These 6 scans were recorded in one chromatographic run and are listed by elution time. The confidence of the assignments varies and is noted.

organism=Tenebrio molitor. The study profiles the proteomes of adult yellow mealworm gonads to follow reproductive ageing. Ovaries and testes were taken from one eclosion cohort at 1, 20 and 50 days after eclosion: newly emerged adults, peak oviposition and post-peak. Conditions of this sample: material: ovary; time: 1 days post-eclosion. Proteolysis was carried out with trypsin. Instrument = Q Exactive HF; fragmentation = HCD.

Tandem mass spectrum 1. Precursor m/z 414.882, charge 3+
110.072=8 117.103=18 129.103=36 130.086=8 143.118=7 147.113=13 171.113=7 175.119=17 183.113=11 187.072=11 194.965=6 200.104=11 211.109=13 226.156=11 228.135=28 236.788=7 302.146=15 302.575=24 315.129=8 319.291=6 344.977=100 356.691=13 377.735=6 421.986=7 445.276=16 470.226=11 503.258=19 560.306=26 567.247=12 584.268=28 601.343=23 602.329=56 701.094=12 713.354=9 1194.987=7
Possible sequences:
  KPDENVDAQVK - 98%
Ion assignments: 147.113: y1, 445.276: y4, 560.306: y5, 226.156: b2, 470.226: b4, 584.268: b5, 129.103: y1-H2O, 130.086: y1-NH3, 567.247: b5-NH3, 315.129: int. DAQ

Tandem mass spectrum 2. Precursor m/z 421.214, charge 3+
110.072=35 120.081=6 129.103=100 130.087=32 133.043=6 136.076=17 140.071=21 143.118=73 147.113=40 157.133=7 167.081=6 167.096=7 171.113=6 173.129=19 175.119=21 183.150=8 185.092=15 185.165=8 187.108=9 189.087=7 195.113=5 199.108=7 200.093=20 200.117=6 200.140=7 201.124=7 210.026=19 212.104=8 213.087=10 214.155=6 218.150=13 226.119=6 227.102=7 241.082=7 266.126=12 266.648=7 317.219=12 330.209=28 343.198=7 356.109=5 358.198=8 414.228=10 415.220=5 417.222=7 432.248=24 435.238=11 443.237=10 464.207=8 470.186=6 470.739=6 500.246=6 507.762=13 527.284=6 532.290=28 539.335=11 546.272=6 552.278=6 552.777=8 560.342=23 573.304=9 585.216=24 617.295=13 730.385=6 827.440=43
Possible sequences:
  QTEEDVKDVAK - 99%
Ion assignments: 147.113: y1, 218.150: y2, 317.219: y3, 432.248: y4, 560.342: y5, 330.209: y6++, 129.103: y1-H2O, 130.087: y1-NH3, 200.140: y2-H2O, 201.124: y2-NH3, 415.220: y4-NH3, 443.237: y8-H2O++, 507.762: y9-H2O++, 212.104: b2-H2O, 213.087: b2-NH3, 470.186: b4-H2O, 585.216: b5-H2O, 464.207: b8-H2O++, 343.198: int. DVK

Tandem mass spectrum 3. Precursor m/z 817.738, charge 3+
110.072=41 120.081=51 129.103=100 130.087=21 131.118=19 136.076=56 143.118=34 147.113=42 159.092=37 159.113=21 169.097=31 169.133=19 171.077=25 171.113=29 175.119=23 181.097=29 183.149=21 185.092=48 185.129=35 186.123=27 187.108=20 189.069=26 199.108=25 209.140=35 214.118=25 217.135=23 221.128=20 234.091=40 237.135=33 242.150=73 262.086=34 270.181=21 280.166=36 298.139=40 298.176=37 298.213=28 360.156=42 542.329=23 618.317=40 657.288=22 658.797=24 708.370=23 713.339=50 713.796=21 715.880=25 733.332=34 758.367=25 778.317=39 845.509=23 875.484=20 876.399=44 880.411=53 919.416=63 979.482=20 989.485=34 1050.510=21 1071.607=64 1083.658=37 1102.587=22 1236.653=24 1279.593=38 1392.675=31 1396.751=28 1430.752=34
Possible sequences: no peptide assigned

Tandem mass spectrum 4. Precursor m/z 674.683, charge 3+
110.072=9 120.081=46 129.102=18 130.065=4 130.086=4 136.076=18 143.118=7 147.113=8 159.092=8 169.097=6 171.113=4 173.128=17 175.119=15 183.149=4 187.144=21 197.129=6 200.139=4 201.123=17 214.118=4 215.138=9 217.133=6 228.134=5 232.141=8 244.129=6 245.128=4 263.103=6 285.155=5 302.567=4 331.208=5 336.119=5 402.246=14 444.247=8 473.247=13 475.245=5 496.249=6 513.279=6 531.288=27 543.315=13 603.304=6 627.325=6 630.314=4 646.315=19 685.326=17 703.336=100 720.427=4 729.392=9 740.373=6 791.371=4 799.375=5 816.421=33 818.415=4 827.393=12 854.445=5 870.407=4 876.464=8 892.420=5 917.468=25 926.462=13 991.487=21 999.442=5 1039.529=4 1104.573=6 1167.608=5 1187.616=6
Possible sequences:
  VTDKVWFDITIGDEAVGR via the M+1 peak - 90%
Ion assignments: 175.119: y1, 232.141: y2, 331.208: y3, 402.246: y4, 531.288: y5, 646.315: y6, 703.336: y7, 816.421: y8, 917.468: y9, 201.123: b2, 444.247: b4, 543.315: b5, 729.392: b6, 876.464: b7, 991.487: b8, 496.249: b8++, 1104.573: b9, 513.279: y5-H2O, 685.326: y7-H2O, 1187.616: b10-H2O, 173.128: a2, 143.118: int. IG-CO, 171.113: int. IG, 187.144: int. IT-CO, 197.129: int. IT-H2O, 215.138: int. IT, 228.134: int. AVG, 244.129: int. DK, 263.103: int. FD, 120.081: F immonium, 159.092: W immonium

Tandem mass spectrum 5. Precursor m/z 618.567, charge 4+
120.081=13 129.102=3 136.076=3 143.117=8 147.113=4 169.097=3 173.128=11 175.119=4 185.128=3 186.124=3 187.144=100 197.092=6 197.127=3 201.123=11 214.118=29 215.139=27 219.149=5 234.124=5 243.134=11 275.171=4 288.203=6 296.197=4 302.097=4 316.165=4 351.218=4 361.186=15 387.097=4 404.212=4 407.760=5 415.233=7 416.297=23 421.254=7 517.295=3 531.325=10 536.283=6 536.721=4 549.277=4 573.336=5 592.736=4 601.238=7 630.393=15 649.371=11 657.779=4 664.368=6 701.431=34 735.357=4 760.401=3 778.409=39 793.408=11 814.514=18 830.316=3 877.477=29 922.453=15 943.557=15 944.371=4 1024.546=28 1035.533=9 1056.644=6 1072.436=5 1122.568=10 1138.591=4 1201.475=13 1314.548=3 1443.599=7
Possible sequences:
  TLADDIDHYNQELEIAVDLRK - 90%
Ion assignments: 147.113: y1, 416.297: y3, 531.325: y4, 630.393: y5, 701.431: y6, 351.218: y6++, 814.514: y7, 407.760: y7++, 943.557: y8, 1056.644: y9, 215.139: b2, 129.102: y1-H2O, 197.127: b2-H2O, 187.144: a2, 302.097: int. ADD, 136.076: Y immonium

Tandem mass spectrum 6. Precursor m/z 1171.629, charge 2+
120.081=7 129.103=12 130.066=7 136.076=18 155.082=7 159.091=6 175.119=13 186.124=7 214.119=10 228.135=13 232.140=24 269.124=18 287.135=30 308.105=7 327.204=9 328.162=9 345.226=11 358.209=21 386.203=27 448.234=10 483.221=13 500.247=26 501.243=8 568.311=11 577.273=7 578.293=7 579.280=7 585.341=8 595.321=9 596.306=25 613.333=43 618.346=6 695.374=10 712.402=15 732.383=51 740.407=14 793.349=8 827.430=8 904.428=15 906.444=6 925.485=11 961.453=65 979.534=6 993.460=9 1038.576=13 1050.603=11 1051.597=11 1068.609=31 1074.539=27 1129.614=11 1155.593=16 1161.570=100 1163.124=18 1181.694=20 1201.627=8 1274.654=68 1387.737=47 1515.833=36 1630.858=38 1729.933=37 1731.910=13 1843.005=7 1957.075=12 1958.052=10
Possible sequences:
  ATNVNIVDKLISLGGDNC(cam)IIGR - 99%
Ion assignments: 175.119: y1, 232.140: y2, 345.226: y3, 618.346: y5, 732.383: y6, 904.428: y8, 961.453: y9, 1074.539: y10, 1161.570: y11, 1274.654: y12, 1387.737: y13, 1515.833: y14, 1630.858: y15, 1729.933: y16, 1843.005: y17, 1957.075: y18, 287.135: b3, 386.203: b4, 500.247: b5, 613.333: b6, 712.402: b7, 827.430: b8, 1068.609: b10, 1181.694: b11, 155.082: b2-H2O, 269.124: b3-H2O, 483.221: b5-NH3, 595.321: b6-H2O, 596.306: b6-NH3, 695.374: b7-NH3, 1050.603: b10-H2O, 358.209: a4, 585.341: a6, 1163.124: precursor-NH3++, 186.124: int. NV-CO, 214.119: int. NV, 228.135: int. NI, 327.204: int. VNI, 328.162: int. NVN, 1051.597: b10-H2O 13C